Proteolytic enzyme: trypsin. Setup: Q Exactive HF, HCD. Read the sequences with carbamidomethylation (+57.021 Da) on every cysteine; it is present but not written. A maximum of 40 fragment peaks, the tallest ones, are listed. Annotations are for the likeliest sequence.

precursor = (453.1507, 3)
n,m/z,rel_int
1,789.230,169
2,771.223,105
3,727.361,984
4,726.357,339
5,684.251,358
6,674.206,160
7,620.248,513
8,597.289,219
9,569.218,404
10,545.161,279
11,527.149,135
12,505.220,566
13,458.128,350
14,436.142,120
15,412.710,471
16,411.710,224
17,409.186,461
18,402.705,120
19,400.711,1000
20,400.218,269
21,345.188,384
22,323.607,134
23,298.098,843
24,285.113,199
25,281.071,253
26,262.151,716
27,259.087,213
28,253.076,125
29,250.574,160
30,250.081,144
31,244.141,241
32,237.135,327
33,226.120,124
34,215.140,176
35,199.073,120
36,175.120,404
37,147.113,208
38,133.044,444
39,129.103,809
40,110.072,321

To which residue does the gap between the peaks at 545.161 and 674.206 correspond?
A residue mass of 129.043, that of glutamate (E), matches the observed gap of 129.045.

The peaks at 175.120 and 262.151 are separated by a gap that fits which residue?
Gap: 87.031 | Match: serine (S) | Residue mass: 87.032

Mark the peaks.
175.12 (y1); 262.15 (y2); 409.19 (y3); 569.22 (y4); 285.11 (y4^2+); 684.25 (y5); 298.10 (b2); 458.13 (b3); 545.16 (b4); 674.21 (b5); 789.23 (b6); 244.14 (y2-18); 345.19 (y3-64); 505.22 (y4-64); 620.25 (y5-64); 527.15 (b4-18); 771.22 (b6-18); 133.04 (a1); 110.07 (imm H)

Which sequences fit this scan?
* CHCSEDCM[Oxidation]SR [firm]

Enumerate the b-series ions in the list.
b2, b3, b4, b5 and b6.